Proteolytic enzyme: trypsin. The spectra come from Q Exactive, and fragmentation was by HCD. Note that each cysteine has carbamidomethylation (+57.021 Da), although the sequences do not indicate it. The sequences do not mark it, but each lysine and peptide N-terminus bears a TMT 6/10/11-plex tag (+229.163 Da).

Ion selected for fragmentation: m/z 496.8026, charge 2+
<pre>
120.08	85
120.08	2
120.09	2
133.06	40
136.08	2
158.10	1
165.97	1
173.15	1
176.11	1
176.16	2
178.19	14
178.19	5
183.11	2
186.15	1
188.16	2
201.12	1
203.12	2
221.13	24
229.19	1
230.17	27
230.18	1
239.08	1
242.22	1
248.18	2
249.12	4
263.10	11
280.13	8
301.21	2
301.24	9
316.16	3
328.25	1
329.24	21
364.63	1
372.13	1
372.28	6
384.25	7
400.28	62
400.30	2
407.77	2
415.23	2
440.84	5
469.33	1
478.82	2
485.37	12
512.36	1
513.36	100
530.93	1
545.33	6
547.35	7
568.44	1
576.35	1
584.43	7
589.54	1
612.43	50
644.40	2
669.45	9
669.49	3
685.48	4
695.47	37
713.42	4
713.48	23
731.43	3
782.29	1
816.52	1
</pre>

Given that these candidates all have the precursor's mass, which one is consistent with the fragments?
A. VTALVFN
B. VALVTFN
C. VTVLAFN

B.

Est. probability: 98%
Peak annotations:
F immonium: 120.08
y1: 133.06
internal-VT-H2O: 183.11
internal-VT: 201.12
internal-TF-CO: 221.13
whole tag: 230.17
internal-TF: 249.12
y2-NH3: 263.10
y2: 280.13
a1: 301.24
b1: 329.24
a2: 372.28
b2: 400.28
a3: 485.37
b3: 513.36
a4: 584.43
b4: 612.43
a5: 685.48
b5-H2O: 695.47
b5: 713.48